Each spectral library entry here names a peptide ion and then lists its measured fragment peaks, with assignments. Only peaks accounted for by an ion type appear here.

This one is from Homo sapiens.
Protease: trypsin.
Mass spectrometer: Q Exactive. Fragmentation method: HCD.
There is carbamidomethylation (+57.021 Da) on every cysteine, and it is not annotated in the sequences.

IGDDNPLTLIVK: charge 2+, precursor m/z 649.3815
> 129.1036   14 = y1-H2O
> 130.0872   17 = y1-NH3
> 143.1198   10 = a2
> 147.1146   35 = y1
> 171.1147   27 = b2
> 173.0583   6 = internal GD
> 183.1504   6 = internal PL-CO
> 211.1483   4 = internal PL
> 230.0808   7 = internal DN
> 231.0644   6 = internal DD
> 246.1840   30 = y2
> 286.1424   16 = b3
> 294.1874   8 = internal PLT-H2O
> 312.1971   7 = internal PLT
> 359.2692   18 = y3
> 383.1638   6 = b4-H2O
> 392.2781   12 = y7(2+)
> 401.1714   23 = b4
> 425.2802   16 = internal PLTL
> 472.3579   14 = y4
> 498.1850   12 = b5-NH3
> 515.2183   10 = b5
> 538.3669   18 = internal PLTLI
> 573.4073   22 = y5
> 595.2443   5 = b6-NH3
> 783.5433   100 = y7
> 808.3928   9 = b8-H2O
> 809.3848   7 = b8-NH3
> 826.3985   7 = b8
> 897.5892   20 = y8
> 922.4640   8 = b9-NH3
> 939.4806   8 = b9
> 1012.6101   16 = y9
> 1127.6455   23 = y10
> 1184.6736   64 = y11
Match probability: 99%